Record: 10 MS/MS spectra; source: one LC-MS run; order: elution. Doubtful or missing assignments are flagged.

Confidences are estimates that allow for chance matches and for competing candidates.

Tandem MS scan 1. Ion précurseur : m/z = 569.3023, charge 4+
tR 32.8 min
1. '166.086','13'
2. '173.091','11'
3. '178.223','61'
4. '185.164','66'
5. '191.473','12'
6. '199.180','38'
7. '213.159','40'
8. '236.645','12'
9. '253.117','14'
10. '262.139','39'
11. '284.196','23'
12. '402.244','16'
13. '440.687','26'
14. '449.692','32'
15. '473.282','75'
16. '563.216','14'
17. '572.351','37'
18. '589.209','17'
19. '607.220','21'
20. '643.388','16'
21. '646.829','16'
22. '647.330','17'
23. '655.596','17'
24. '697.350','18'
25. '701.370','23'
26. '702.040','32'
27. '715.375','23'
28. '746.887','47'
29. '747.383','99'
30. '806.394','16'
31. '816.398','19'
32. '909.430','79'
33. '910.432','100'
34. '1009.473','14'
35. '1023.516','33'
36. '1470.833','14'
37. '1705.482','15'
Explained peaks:
402.244  y3 +NIR
473.282  y4 +A
572.351  y5 +V
643.388  y6 +A
701.370  y19+++
173.091  b2 +TA
816.398  b15++
Best match: TASLRPFSNKEEAEAAVANIR
ID confidence: 90%
PTMs: none | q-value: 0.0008 | Observed mass: 2273.180 Da | Order taken from the database: T1-A2, S3-A15, N19-R21

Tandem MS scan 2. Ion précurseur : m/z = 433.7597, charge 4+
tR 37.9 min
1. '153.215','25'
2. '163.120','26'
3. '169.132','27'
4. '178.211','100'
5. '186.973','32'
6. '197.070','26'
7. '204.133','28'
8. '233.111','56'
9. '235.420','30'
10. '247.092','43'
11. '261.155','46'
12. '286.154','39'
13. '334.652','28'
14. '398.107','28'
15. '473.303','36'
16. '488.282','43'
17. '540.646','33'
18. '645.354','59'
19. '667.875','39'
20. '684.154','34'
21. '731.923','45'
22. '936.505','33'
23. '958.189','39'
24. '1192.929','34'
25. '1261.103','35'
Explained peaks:
204.133  y2 +GK
261.155  y3 +G
473.303  y5 +IV
645.354  y7 +GD
936.505  y9 +YK
667.875  y12++ +VWI
731.923  y13++ +K
488.282  y13+++
286.154  y6-NH3++
Best match: IGVKVWIYKGDIVGGK
ID confidence: 90%
PTMs: none | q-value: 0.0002 | Observed mass: 1731.010 Da | Order taken from the database: I1-V3, V5-I7, Y8-K9, G10-D11, I12-V13, G15-K16

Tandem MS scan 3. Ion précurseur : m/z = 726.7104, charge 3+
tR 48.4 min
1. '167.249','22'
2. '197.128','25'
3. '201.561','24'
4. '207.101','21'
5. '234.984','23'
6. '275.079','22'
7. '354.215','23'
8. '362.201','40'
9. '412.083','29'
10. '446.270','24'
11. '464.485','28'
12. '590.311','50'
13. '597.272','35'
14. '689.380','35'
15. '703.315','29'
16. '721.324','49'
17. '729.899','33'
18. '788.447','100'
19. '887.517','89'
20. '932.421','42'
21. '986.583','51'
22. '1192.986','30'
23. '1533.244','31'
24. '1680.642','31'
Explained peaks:
362.201  y4
590.311  y6 +DL
689.380  y7 +V
788.447  y8 +V
887.517  y9 +V
986.583  y10 +V
721.324  b8
932.421  b11 +PGG
703.315  b8-H2O
Best match: GPHTADAAPGGPYVVVVDLTGGK
ID confidence: 90%
PTMs: none | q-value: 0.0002 | Observed mass: 2177.109 Da | Order taken from the database: G1-A8, P9-G11, P12-Y13, D18-L19, T20-K23

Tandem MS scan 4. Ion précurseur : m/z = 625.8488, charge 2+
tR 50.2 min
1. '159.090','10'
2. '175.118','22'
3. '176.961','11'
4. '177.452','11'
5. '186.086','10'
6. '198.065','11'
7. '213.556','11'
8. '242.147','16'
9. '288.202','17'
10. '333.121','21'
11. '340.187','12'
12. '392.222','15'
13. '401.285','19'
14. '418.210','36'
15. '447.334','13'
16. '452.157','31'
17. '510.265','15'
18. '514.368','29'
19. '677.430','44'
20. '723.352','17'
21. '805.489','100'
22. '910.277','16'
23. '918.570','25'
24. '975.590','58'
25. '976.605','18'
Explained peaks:
175.118  y1 +R
288.202  y2 +L
401.285  y3 +L
514.368  y4 +L
677.430  y5 +Y
805.489  y6 +Q
918.570  y7 +I
975.590  y8 +G
333.121  b4
510.265  b6-CH4SO
242.147  int. IQ
Best match: AGM(ox)GIQYLLLR
ID confidence: 99%
PTMs: oxidation on M3 | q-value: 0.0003 | Observed mass: 1249.683 Da | Order taken from the database: A1-M3

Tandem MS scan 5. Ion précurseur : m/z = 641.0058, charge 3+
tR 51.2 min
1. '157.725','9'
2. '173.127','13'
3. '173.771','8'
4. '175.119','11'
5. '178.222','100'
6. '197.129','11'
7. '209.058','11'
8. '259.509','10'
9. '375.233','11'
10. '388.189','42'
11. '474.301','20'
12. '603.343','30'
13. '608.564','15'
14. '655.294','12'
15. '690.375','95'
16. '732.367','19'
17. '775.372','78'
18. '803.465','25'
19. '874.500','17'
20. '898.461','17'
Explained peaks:
175.119  y1 +R
375.233  y3 +TV
474.301  y4 +V
603.343  y5 +E
690.375  y6 +S
803.465  y7 +I
874.500  y8 +A
898.461  b10-H2O
Best match: VGSLNSLSGTMAISEVTVR
ID confidence: 90%
PTMs: none | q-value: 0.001 | Observed mass: 1919.996 Da | Order taken from the database: V1-M11, T17-V18

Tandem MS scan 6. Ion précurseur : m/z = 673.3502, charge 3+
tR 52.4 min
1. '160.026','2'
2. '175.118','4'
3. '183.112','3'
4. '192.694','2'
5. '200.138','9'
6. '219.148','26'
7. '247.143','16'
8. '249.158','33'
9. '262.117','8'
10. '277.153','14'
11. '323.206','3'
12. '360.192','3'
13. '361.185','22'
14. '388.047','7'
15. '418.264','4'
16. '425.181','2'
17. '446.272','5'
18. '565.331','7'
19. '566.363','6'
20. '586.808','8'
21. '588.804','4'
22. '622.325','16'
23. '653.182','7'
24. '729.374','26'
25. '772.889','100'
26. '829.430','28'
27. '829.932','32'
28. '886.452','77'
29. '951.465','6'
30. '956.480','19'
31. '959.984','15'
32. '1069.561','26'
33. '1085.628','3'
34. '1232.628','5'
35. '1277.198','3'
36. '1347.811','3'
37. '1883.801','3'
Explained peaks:
175.118  y1 +R
586.808  y11++
622.325  y12++ +A
729.374  y14++ +DV
772.889  y15++ +S
829.430  y16++ +I
886.452  y17++ +N
959.984  y18++ +F
247.143  b2 +VF
361.185  b3 +N
951.465  y18-NH3++
956.480  b10-H2O
219.148  a2
262.117  int. FN
829.932  y16++ 13C
Best match: VFNISDVAGAAENTANRLR
ID confidence: 90%
PTMs: none | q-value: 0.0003 | Observed mass: 2017.029 Da | Order taken from the database: D6-V7, G9-L18
Probably co-isolated: LYLNNYFSIAK, charge 2, m/z 673.36; its peaks: b2 277.153, y4 418.264, y5 565.331, y9 1069.561, y10 1232.628

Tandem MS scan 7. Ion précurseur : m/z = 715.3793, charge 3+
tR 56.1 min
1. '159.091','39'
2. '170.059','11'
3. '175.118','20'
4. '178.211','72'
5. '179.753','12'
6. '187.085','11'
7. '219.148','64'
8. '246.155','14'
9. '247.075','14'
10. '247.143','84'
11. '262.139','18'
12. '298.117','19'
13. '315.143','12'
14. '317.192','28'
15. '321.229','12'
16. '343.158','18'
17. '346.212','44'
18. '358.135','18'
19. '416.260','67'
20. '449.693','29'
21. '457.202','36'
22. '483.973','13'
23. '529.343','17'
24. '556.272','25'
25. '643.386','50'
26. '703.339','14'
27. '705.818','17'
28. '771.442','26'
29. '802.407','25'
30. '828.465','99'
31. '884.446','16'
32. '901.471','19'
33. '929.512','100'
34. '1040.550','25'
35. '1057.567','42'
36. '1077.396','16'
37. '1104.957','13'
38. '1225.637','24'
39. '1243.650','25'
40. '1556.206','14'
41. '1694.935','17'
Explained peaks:
175.118  y1 +R
246.155  y2 +A
317.192  y3 +A
416.260  y4 +V
529.343  y5 +I
643.386  y6 +N
771.442  y7 +Q
828.465  y8 +G
929.512  y9 +T
1057.567  y10 +Q
1243.650  y11 +W
247.143  b2 +VF
346.212  b3 +V
802.407  b7
901.471  b8 +V
1040.550  y10-NH3
1225.637  y11-H2O
884.446  b8-NH3
219.148  a2
315.143  int. WQ
343.158  int. NEV
358.135  int. NNE
457.202  int. VNNE
159.091  imm(W)
Best match: VFVVNNEVWQTGQNIVAAR
ID confidence: 99%
PTMs: none | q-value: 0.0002 | Observed mass: 2143.116 Da | Order taken from the database: V1-F2, V4-E7

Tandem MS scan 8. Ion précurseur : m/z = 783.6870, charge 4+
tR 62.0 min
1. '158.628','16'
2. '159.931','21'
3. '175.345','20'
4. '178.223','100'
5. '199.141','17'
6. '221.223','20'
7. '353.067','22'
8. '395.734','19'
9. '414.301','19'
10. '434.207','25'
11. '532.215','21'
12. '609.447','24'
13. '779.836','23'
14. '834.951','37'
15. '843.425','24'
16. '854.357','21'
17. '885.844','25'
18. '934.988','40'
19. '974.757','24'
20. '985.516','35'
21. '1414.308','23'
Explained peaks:
843.425  y8
834.951  y16++
934.988  y18++ +AE
985.516  y19++ +T
Best match: LLRPGGLVDQLTAEGGLLDRLTAENGPVTR
ID confidence: 60%
Observed mass: 3130.719 Da

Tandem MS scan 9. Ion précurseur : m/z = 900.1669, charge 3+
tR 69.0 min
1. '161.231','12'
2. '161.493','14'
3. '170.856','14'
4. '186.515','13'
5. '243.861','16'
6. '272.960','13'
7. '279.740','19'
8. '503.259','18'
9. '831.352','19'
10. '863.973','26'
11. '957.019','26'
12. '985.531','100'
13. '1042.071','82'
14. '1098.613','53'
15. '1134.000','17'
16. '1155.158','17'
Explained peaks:
863.973  y17++
957.019  y19++ +SV
985.531  y20++ +G
1042.071  y21++ +L
1098.613  y22++ +L
1155.158  y23++ +L
503.259  b6
Best match: GGFAGLLLGSVSTSVAEAAERPVVVVRG
ID confidence: 60%
Observed mass: 2697.479 Da

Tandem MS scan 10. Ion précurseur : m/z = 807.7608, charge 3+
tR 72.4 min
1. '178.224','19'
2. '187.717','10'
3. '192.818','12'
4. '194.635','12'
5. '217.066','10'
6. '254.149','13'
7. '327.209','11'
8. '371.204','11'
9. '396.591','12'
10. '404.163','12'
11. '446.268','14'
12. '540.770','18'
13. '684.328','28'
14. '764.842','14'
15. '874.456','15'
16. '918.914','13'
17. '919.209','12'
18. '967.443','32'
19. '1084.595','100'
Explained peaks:
446.268  y4
874.456  y8
1084.595  y10 +PL
371.204  b3 +RVD
684.328  b6 +PTD
967.443  b9 +PDA
540.770  b10++ +L
Best match: RVDPTDPDALASVPLEALDALSR
ID confidence: 90%
PTMs: none | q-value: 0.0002 | Observed mass: 2420.261 Da | Order taken from the database: R1-D3, P4-D6, P7-A9, A11-V13, P14-L15, E16-D19, A20-R23

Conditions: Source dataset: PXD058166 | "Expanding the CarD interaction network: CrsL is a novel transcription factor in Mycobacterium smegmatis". Sample from Mycolicibacterium smegmatis. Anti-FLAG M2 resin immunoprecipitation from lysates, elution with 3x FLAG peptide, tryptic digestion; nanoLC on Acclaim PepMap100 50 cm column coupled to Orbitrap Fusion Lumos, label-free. The sample: material: cells; genotype: wild type (untagged); time: stationary phase (24 h); medium: Middlebrook 7H9 with 0.2% glycerol and 0.05% Tween 80; extract: anti-FLAG immunoprecipitation eluate. Peptides were generated by digestion with trypsin. MS/MS on Orbitrap Fusion Lumos, fragmentation by HCD.